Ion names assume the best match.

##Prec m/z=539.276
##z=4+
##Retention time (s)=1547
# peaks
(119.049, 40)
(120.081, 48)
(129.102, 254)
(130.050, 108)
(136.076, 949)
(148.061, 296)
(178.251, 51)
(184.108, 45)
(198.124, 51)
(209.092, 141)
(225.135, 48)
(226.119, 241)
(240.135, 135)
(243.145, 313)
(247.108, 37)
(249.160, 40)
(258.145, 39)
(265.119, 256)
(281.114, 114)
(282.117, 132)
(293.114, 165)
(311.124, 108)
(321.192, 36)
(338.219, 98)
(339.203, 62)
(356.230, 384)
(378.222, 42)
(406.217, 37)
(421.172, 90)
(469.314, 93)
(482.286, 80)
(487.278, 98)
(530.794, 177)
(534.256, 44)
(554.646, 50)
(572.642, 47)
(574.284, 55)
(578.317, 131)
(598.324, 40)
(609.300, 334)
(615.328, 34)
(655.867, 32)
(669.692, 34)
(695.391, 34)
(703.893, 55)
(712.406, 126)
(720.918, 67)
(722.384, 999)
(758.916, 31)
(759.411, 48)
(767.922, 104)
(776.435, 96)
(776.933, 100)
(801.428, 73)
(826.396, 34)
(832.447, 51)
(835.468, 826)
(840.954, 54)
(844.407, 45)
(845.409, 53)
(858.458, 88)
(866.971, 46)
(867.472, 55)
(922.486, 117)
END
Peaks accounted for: y1 +E 148.06, y2 +Y 311.12, y14++ 867.47, b2 +YE 293.11, b3 +Q 421.17, b4 +L 534.26, b14++ 858.46, b14+++ 572.64, b15++ +Q 922.49, b15+++ 615.33, y1-H2O 130.05, a2 265.12, Imm-Y 136.08
Match: YEQLIAKNRKDIENQYE
Estimated confidence: good
Matched intensity: 27% | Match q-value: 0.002 | Protein match: Keratin, type I cytoskeletal 9 (KRT9, P35527) | Location: 330-346 | Neutral mass: 2153.075 Da | Order not fixed by the main ion series: Y1-E2, I5-N14

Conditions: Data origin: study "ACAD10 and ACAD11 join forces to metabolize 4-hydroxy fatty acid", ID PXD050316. The sample under study is from Homo sapiens. Sample conditions: material: cell lysate affinity pull-down; extract: anti-HA pull-down. The digestion used Glu-C. The mass spectrometer used was Orbitrap Fusion Lumos, with HCD as the fragmentation method.